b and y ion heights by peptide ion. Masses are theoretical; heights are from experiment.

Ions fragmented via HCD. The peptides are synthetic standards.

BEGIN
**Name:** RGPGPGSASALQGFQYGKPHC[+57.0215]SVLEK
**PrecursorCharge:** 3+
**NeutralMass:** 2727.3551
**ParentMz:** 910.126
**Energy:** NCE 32
m/z (Th) | Int. | Ion
:-: | :-: | :-:
147.113 | 22 | y1+
276.155 | 19 | y2+
384.193 | 7 | b9++
389.239 | 26 | y3+
419.712 | 15 | b10++
476.254 | 19 | b11++
485.245 | 11 | y8++
488.308 | 7 | y4+
540.283 | 11 | b12++
568.794 | 44 | b13++
575.340 | 7 | y5+
577.803 | 7 | y10++
642.328 | 15 | b14++
659.335 | 11 | y11++
680.347 | 15 | b8+
706.357 | 7 | b15++
735.371 | 19 | y6+
767.379 | 15 | b9+
787.889 | 15 | b16++
816.400 | 7 | b17++
825.409 | 11 | y14++
838.417 | 74 | b10+
872.429 | 11 | y7+
880.447 | 7 | b18++
951.501 | 67 | b11+
969.482 | 100 | y8+
997.503 | 7 | b20++
1079.559 | 41 | b12+
1097.577 | 7 | y9+
1136.581 | 33 | b13+
1154.599 | 33 | y10+
1170.569 | 11 | b23++
1227.111 | 15 | b24++
1283.649 | 30 | b14+
1291.632 | 7 | b25++
1317.662 | 22 | y11+
1411.708 | 19 | b15+
1445.721 | 7 | y12+
1574.771 | 7 | b16+
1631.792 | 7 | b17+
1649.810 | 7 | y14+
END

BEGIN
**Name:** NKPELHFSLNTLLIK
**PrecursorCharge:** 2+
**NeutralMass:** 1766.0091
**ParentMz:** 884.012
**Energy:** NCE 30
m/z (Th) | Int. | Ion
:-: | :-: | :-:
147.113 | 11 | y1+
243.145 | 9 | b2+
260.197 | 13 | y2+
373.281 | 8 | y3+
469.241 | 1 | b4+
477.246 | 4 | b8++
486.365 | 2 | y4+
582.325 | 5 | b5+
587.413 | 1 | y5+
593.353 | 4 | y10++
641.333 | 12 | b11++
649.895 | 6 | y11++
697.875 | 17 | b12++
701.456 | 2 | y6+
714.417 | 1 | y12++
719.383 | 8 | b6+
754.417 | 20 | b13++
762.943 | 100 | y13++
810.959 | 8 | b14++
814.540 | 2 | y7+
826.990 | 8 | y14++
866.452 | 10 | b7+
901.572 | 13 | y8+
1048.640 | 16 | y9+
1066.568 | 1 | b9+
1180.611 | 2 | b10+
1185.699 | 22 | y10+
1281.659 | 2 | b11+
1298.783 | 4 | y11+
1394.743 | 5 | b12+
1427.826 | 2 | y12+
1507.827 | 7 | b13+
1524.878 | 20 | y13+
1620.911 | 2 | b14+
END

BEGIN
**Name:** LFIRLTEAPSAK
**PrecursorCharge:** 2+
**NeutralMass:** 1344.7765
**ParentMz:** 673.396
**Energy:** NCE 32
m/z (Th) | Int. | Ion
:-: | :-: | :-:
147.113 | 32 | y1+
218.150 | 28 | y2+
261.160 | 12 | b2+
305.182 | 8 | y3+
402.235 | 54 | y4+
437.263 | 2 | b7++
472.782 | 9 | b8++
473.272 | 31 | y5+
486.777 | 1 | y9++
521.308 | 4 | b9++
530.345 | 7 | b4+
543.319 | 4 | y10++
564.824 | 4 | b10++
602.314 | 5 | y6+
616.854 | 6 | y11++
643.429 | 1 | b5+
703.362 | 5 | y7+
744.477 | 5 | b6+
816.446 | 7 | y8+
873.519 | 63 | b7+
944.556 | 100 | b8+
972.547 | 2 | y9+
1041.609 | 2 | b9+
1085.631 | 6 | y10+
1128.641 | 26 | b10+
1199.678 | 29 | b11+
END

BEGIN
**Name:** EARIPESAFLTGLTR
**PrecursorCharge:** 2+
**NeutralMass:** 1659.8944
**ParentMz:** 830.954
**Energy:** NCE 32
m/z (Th) | Int. | Ion
:-: | :-: | :-:
175.119 | 15 | y1+
276.167 | 2 | y2+
357.188 | 27 | b3+
446.272 | 4 | y4+
470.272 | 12 | b4+
501.256 | 1 | b9++
547.320 | 3 | y5+
596.322 | 7 | y11++
608.322 | 1 | b11++
652.864 | 2 | y12++
660.404 | 3 | y6+
696.367 | 12 | b6+
730.915 | 5 | y13++
766.433 | 100 | y14++
807.472 | 4 | y7+
854.437 | 6 | b8+
878.509 | 4 | y8+
965.541 | 19 | y9+
1001.505 | 8 | b9+
1094.584 | 3 | y10+
1114.589 | 6 | b10+
1191.637 | 64 | y11+
1215.637 | 6 | b11+
1272.658 | 6 | b12+
1304.721 | 18 | y12+
1385.742 | 3 | b13+
1486.790 | 6 | b14+
END

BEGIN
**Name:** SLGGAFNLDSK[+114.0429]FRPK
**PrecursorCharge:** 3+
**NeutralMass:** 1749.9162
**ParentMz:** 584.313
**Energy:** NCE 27
m/z (Th) | Int. | Ion
:-: | :-: | :-:
201.123 | 12 | b2+
244.166 | 2 | y2+
258.145 | 1 | b3+
547.335 | 1 | y4+
552.812 | 1 | y8++
609.833 | 2 | y9++
683.367 | 6 | y10++
718.886 | 4 | y11++
747.397 | 7 | y12++
775.907 | 100 | y13++
832.449 | 2 | y14++
876.505 | 3 | y6+
991.532 | 4 | y7+
1104.616 | 2 | y8+
1218.659 | 1 | y9+
END

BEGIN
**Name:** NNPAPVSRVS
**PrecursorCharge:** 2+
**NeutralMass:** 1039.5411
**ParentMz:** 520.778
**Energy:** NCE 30
m/z (Th) | Int. | Ion
:-: | :-: | :-:
229.093 | 34 | b2+
322.690 | 36 | y6++
326.146 | 13 | b3+
358.208 | 2 | y7++
397.183 | 7 | b4+
406.735 | 33 | y8++
448.251 | 5 | y4+
463.756 | 2 | y9++
547.320 | 3 | y5+
644.373 | 100 | y6+
715.410 | 14 | y7+
812.462 | 65 | y8+
END

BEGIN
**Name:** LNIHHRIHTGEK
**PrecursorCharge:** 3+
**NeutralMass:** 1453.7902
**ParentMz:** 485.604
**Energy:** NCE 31
m/z (Th) | Int. | Ion
:-: | :-: | :-:
147.113 | 26 | y1+
228.134 | 57 | b2+
276.155 | 4 | y2+
286.145 | 2 | y5++
333.177 | 9 | y3+
341.218 | 2 | b3+
386.222 | 8 | b6++
420.738 | 15 | y7++
434.225 | 13 | y4+
442.764 | 2 | b7++
478.277 | 9 | b4+
489.267 | 64 | y8++
511.294 | 10 | b8++
557.797 | 100 | y9++
561.818 | 3 | b9++
571.283 | 10 | y5+
590.328 | 7 | b10++
614.339 | 73 | y10++
615.336 | 16 | b5+
654.850 | 50 | b11++
671.360 | 97 | y11++
684.367 | 8 | y6+
771.437 | 4 | b6+
840.469 | 5 | y7+
884.521 | 2 | b7+
977.528 | 11 | y8+
END

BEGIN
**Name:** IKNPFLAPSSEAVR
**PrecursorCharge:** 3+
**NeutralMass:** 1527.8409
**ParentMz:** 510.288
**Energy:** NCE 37
m/z (Th) | Int. | Ion
:-: | :-: | :-:
175.119 | 21 | y1+
242.186 | 5 | b2+
274.187 | 3 | y2+
345.224 | 19 | y3+
356.229 | 8 | b3+
373.196 | 35 | y7++
453.282 | 1 | b4+
474.267 | 9 | y4+
561.299 | 39 | y5+
587.317 | 1 | y11++
600.350 | 11 | b5+
628.338 | 8 | b12++
648.331 | 80 | y6+
713.434 | 5 | b6+
745.384 | 100 | y7+
784.472 | 5 | b7+
816.421 | 14 | y8+
929.505 | 5 | y9+
END

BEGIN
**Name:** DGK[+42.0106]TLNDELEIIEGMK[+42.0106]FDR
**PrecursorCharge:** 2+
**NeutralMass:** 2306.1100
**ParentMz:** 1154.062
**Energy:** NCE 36
m/z (Th) | Int. | Ion
:-: | :-: | :-:
175.119 | 96 | y1+
343.161 | 100 | b3+
437.214 | 21 | y3+
444.209 | 13 | b4+
607.320 | 15 | y4+
795.382 | 77 | y6+
924.424 | 61 | y7+
1037.508 | 81 | y8+
1150.593 | 76 | y9+
1279.635 | 57 | y10+
1392.719 | 36 | y11+
1521.762 | 19 | y12+
END

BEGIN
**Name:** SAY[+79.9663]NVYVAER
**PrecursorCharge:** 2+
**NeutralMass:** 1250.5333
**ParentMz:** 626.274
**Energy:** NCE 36
m/z (Th) | Int. | Ion
:-: | :-: | :-:
159.076 | 22 | b2+
175.119 | 28 | y1+
304.162 | 8 | y2+
375.199 | 37 | y3+
402.106 | 27 | b3+
474.267 | 35 | y4+
516.149 | 17 | b4+
615.217 | 7 | b5+
637.330 | 100 | y5+
736.399 | 26 | y6+
850.442 | 31 | y7+
1093.471 | 25 | y8+
END

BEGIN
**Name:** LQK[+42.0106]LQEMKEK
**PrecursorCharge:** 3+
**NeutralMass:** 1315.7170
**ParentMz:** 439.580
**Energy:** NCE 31
m/z (Th) | Int. | Ion
:-: | :-: | :-:
147.113 | 41 | y1+
242.150 | 45 | b2+
268.149 | 14 | y4++
276.155 | 38 | y2+
396.700 | 9 | y6++
404.250 | 46 | y3+
412.255 | 100 | b3+
453.242 | 17 | y7++
525.340 | 19 | b4+
535.291 | 52 | y4+
538.294 | 60 | y8++
602.324 | 17 | y9++
664.333 | 68 | y5+
792.392 | 63 | y6+
905.476 | 50 | y7+
END

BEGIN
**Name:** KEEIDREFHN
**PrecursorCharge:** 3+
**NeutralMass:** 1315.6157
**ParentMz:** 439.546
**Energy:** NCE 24
m/z (Th) | Int. | Ion
:-: | :-: | :-:
133.061 | 32 | y1+
270.120 | 4 | y2+
351.670 | 14 | y5++
386.203 | 7 | b6++
417.188 | 4 | y3+
450.725 | 4 | b7++
465.725 | 7 | y7++
524.259 | 7 | b8++
530.246 | 32 | y8++
592.788 | 46 | b9++
594.768 | 100 | y9++
END

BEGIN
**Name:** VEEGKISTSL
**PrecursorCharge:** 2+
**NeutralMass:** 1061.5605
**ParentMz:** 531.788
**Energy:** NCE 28
m/z (Th) | Int. | Ion
:-: | :-: | :-:
132.102 | 15 | y1+
219.134 | 21 | y2+
229.118 | 73 | b2+
320.182 | 3 | y3+
358.161 | 6 | b3+
407.214 | 2 | y4+
466.240 | 2 | b9++
482.253 | 2 | y9++
520.298 | 3 | y5+
543.277 | 2 | b5+
648.393 | 3 | y6+
656.361 | 4 | b6+
705.414 | 30 | y7+
743.393 | 4 | b7+
834.457 | 100 | y8+
844.441 | 8 | b8+
931.473 | 8 | b9+
963.499 | 31 | y9+
END